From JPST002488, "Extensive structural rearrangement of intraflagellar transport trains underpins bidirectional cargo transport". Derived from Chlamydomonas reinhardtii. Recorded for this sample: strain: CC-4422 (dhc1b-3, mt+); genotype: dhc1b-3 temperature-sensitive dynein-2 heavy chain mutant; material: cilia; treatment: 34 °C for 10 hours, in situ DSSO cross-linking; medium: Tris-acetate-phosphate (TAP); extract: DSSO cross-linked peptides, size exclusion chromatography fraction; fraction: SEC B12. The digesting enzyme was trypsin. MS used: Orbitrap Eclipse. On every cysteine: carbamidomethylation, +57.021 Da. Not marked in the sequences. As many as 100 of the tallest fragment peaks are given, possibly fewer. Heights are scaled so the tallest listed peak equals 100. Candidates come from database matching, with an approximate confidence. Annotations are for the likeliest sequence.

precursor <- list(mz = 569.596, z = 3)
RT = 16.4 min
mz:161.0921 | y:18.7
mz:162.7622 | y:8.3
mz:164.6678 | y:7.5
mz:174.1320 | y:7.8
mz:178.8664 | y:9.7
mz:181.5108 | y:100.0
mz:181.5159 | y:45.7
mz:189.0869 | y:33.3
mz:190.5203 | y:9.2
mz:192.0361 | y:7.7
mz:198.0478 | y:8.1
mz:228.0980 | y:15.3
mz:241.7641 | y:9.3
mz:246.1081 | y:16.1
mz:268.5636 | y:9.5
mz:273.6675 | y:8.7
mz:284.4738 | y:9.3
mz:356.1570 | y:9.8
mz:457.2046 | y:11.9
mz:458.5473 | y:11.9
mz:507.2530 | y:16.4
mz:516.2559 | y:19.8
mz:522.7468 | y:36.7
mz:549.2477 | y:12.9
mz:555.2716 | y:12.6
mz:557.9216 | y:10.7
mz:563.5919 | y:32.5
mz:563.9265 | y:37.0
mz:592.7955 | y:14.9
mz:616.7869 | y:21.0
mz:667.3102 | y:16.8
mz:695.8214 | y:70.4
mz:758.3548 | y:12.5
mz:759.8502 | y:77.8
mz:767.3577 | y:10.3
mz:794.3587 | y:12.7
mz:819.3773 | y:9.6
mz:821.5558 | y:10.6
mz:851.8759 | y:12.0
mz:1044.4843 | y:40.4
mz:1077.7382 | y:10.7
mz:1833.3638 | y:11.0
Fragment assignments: a2 (161.09); b2 (189.09); b3-H2O (228.10); b3 (246.11); b5-H2O (356.16); b6-H2O (457.20); y9²⁺ (522.75); prec-H2O³⁺ (563.59); prec-H2O³⁺ isotope (563.93); y11²⁺ (616.79); y12²⁺ (667.31); y13²⁺ (695.82); y15²⁺ (759.85); y16-H2O²⁺ (794.36); y7 (819.38); y9 (1044.48)
Peptide call: TSGAGTSTPQSHEAGYR 0.90
Formula: C69H107N23O28
Theoretical neutral mass: 1705.7656 Da
Explained intensity: 53%
Source protein: RWP-RK domain-containing protein (CHLRE_06g297150v5, A0A2K3DQN8)
Protein positions: 555-571
Organism: Chlamydomonas reinhardtii
Observed mass: 1705.766 Da